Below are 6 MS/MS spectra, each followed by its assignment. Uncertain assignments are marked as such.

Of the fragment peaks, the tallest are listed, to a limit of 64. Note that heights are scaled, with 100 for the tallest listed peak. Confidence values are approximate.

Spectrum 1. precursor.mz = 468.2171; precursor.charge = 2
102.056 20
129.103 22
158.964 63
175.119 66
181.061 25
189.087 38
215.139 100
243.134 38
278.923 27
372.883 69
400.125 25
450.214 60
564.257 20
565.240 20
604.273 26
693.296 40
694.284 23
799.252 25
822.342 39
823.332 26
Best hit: IEENGSMR (prob. 85%)
Fragment ions: 102.056 is E immonium | 175.119 is y1 | 215.139 is a2 | 243.134 is b2 | 450.214 is y4 | 564.257 is y5 | 693.296 is y6 | 822.342 is y7

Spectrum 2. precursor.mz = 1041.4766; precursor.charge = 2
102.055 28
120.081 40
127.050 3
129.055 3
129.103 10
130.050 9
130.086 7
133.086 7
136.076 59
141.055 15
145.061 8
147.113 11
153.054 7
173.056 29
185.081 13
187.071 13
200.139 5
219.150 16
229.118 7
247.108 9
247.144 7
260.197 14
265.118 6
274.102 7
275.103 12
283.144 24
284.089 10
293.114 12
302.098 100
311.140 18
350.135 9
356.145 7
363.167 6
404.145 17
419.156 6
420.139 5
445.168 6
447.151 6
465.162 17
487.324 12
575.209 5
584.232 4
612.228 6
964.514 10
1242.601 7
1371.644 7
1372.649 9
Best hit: DGEYFVEYDGGN(deam)TFNILK (prob. 85%)
Fragment ions: 102.055 is E immonium | 120.081 is F immonium | 129.103 is y1-H2O | 130.086 is y1-NH3 | 136.076 is Y immonium | 145.061 is a2 | 147.113 is y1 | 173.056 is b2 | 187.071 is internal GE | 219.150 is internal FV-CO | 229.118 is internal VE | 247.144 is internal FV | 260.197 is y2 | 265.118 is internal EY-CO | 274.102 is a3 | 275.103 is internal EY-H2O | 283.144 is internal YF-CO | 284.089 is b3-H2O | 293.114 is internal EY | 302.098 is b3 | 311.140 is internal YF | 350.135 is internal GEY | 363.167 is internal TFN | 447.151 is b4-H2O | 465.162 is b4 | 487.324 is y4 | 584.232 is a5 | 612.228 is b5 | 964.514 is y9 | 1242.601 is y11 | 1371.644 is y12 | 1372.649 is y12 iso1

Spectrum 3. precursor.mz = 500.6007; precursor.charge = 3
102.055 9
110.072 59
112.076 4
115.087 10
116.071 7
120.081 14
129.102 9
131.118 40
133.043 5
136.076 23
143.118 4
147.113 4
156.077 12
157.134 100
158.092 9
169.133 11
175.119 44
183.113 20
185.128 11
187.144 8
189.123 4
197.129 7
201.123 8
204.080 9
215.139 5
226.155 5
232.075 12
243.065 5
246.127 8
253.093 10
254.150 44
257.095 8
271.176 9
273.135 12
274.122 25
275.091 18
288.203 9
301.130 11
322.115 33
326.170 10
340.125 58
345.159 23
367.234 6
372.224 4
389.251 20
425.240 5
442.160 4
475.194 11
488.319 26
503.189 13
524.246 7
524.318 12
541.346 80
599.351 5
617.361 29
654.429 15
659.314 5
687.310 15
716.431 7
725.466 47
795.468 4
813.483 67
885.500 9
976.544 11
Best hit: AISDHYPVEVTLR (prob. 99%)
Fragment ions: 102.055 is E immonium | 110.072 is H immonium | 136.076 is Y immonium | 157.134 is a2 | 158.092 is y1-NH3 | 169.133 is internal PV-CO | 175.119 is y1 | 183.113 is internal IS-H2O | 185.128 is b2 | 187.144 is internal TL-CO | 197.129 is internal PV | 201.123 is internal IS | 215.139 is internal TL | 253.093 is internal DH | 254.150 is b3-H2O | 271.176 is y2-NH3 | 273.135 is internal HY-CO | 288.203 is y2 | 301.130 is internal HY | 322.115 is internal SDH-H2O | 326.170 is internal PVE | 340.125 is internal SDH | 372.224 is y3-NH3 | 389.251 is y3 | 425.240 is internal PVEV | 488.319 is y4 | 503.189 is internal SDHY | 524.246 is b5 | 599.351 is y5-H2O | 617.361 is y5 | 659.314 is a6 | 687.310 is b6 | 716.431 is y6 | 795.468 is y7-H2O | 813.483 is y7 | 976.544 is y8

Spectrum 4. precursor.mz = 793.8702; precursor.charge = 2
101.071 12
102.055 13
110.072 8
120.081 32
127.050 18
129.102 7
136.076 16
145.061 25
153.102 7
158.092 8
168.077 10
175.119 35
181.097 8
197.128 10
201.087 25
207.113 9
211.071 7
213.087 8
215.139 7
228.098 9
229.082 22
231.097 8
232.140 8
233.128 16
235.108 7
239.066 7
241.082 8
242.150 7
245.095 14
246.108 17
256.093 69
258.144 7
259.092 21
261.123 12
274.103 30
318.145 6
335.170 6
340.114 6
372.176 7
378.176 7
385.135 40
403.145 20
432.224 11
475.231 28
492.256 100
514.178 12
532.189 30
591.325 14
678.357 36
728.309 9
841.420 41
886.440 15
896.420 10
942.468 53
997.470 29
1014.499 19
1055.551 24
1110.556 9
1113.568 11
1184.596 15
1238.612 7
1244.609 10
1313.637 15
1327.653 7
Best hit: (cam)-DTEELTYSVPYGR (prob. 70%); or D(cam)TEELTYSVPYGR (prob. 5%)
Fragment ions, taking the likeliest candidate: 102.055 is E immonium | 136.076 is Y immonium | 145.061 is a1 | 158.092 is y1-NH3 | 175.119 is y1 | 197.128 is internal VP | 213.087 is internal TE-H2O | 215.139 is internal LT | 231.097 is internal TE | 232.140 is y2 | 233.128 is internal PY-CO | 241.082 is internal EE-H2O | 246.108 is a2 | 256.093 is b2-H2O | 259.092 is internal EE | 261.123 is internal PY | 274.103 is b2 | 318.145 is internal PYG | 372.176 is internal EEL | 378.176 is y3-NH3 | 385.135 is b3-H2O | 403.145 is b3 | 475.231 is y4-NH3 | 492.256 is y4 | 514.178 is b4-H2O | 532.189 is b4 | 591.325 is y5 | 678.357 is y6 | 728.309 is b6-H2O | 841.420 is y7 | 942.468 is y8 | 1055.551 is y9 | 1184.596 is y10 | 1313.637 is y11

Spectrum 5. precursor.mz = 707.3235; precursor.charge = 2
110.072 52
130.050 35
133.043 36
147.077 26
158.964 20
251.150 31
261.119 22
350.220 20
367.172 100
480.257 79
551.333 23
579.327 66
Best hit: TQHLVPTDTC(cam)NQ (prob. 85%)
Fragment ions: 110.072 is H immonium | 130.050 is y1-NH3 | 133.043 is C(cam) immonium | 147.077 is y1 | 251.150 is internal HL | 261.119 is y2 | 350.220 is internal HLV | 367.172 is b3 | 480.257 is b4 | 551.333 is a5 | 579.327 is b5

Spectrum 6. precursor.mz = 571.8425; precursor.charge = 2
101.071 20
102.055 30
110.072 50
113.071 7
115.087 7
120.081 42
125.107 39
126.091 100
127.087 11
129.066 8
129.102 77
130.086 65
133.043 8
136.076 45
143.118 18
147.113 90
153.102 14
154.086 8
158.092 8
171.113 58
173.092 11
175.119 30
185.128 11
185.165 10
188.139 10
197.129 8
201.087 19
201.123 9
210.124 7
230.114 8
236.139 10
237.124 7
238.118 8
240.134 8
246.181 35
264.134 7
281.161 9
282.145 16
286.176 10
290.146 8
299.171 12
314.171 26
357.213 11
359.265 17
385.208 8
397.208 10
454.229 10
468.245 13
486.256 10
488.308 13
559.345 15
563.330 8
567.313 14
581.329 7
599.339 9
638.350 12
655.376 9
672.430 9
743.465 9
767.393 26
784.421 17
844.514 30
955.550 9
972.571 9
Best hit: (ac)-KQTALAELVK (prob. 90%)
Fragment ions: 101.071 is Q immonium | 102.055 is E immonium | 129.102 is y1-H2O | 130.086 is y1-NH3 | 143.118 is a1 | 147.113 is y1 | 171.113 is b1 | 173.092 is internal TA | 185.128 is internal AL | 201.087 is internal AE | 230.114 is internal QT | 246.181 is y2 | 281.161 is b2-H2O | 282.145 is b2-NH3 | 286.176 is internal TAL | 299.171 is b2 | 314.171 is internal LAE | 357.213 is internal TALA | 359.265 is y3 | 385.208 is internal ALAE | 454.229 is b4-NH3 | 488.308 is y4 | 559.345 is y5 | 563.330 is parent-NH3²⁺ | 567.313 is b5-NH3 | 638.350 is b6-NH3 | 655.376 is b6 | 672.430 is y6 | 743.465 is y7 | 767.393 is b7-NH3 | 784.421 is b7 | 844.514 is y8 | 955.550 is y9-NH3 | 972.571 is y9

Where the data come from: organism=Rattus norvegicus. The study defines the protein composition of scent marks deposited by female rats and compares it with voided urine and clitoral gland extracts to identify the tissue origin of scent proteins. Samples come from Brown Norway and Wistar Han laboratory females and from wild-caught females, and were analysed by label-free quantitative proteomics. Proteins were digested with trypsin.